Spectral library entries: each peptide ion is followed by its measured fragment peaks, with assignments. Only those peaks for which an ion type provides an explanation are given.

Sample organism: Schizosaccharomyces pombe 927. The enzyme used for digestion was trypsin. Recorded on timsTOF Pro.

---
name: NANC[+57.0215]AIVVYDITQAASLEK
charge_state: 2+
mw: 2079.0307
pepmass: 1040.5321
msms:
  272.136: 683  # a3
  300.132: 494  # b3
  346.120: 934  # ANC[+57.0215] internal
  389.242: 482  # y3
  442.149: 499  # b4-H2O
  459.202: 1278  # NC[+57.0215]AI internal
  460.155: 850  # b4
  476.272: 1881  # y4
  514.171: 3645  # b5-NH3
  530.274: 432  # y5-NH3
  531.196: 4138  # b5
  547.315: 746  # y5
  616.287: 1633  # a6
  618.352: 897  # y6
  627.256: 3311  # b6-NH3
  644.279: 10000  # b6
  726.322: 2095  # b7-NH3
  743.351: 3184  # b7
  746.403: 1252  # y7
  825.392: 599  # b8-NH3
  842.415: 1688  # b8
  847.450: 1700  # y8
  947.993: 666  # y17++
  1075.577: 800  # y10
  1238.638: 972  # y11
  1239.635: 1261  # y11 iso1
  1337.698: 876  # y12
  1436.756: 2944  # y13
  2080.041: 7422  # prec
Reliability: highly likely

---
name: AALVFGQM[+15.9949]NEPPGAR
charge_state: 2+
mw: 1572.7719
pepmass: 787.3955
msms:
  256.165: 2693  # b3
  284.197: 184  # ALV internal
  327.239: 915  # a4
  355.235: 1595  # b4
  373.117: 204  # M[+15.9949]NE-H2O internal
  383.200: 356  # y4-NH3
  391.126: 197  # M[+15.9949]NE internal
  400.231: 1572  # y4
  474.306: 784  # a5
  480.191: 171  # FGQM[+15.9949] internal
  480.258: 654  # y5-NH3
  497.283: 10000  # y5
  499.231: 157  # y9-H2O++
  502.302: 385  # b5
  559.327: 152  # b6
  608.313: 217  # y6-H2O
  626.326: 1130  # y6
  659.814: 351  # y12++
  687.384: 474  # b7
  716.357: 195  # y13++
  722.353: 283  # y7-H2O
  740.370: 2629  # y7
  823.408: 760  # y8-CH4SO
  834.423: 254  # b8
  887.404: 1788  # y8
  951.464: 406  # y9-CH4SO
  998.432: 265  # y9-NH3
  1008.487: 1940  # y10-CH4SO
  1015.465: 1389  # y9
  1055.465: 803  # y10-NH3
  1059.491: 509  # b10-H2O
  1072.485: 4983  # y10
  1077.506: 870  # b10
  1155.556: 1456  # y11-CH4SO
  1202.530: 739  # y11-NH3
  1219.554: 5620  # y11
  1254.621: 351  # y12-CH4SO
  1318.625: 163  # y12
  1413.693: 157  # y13-H2O
  1573.781: 2052  # prec
Reliability: almost certain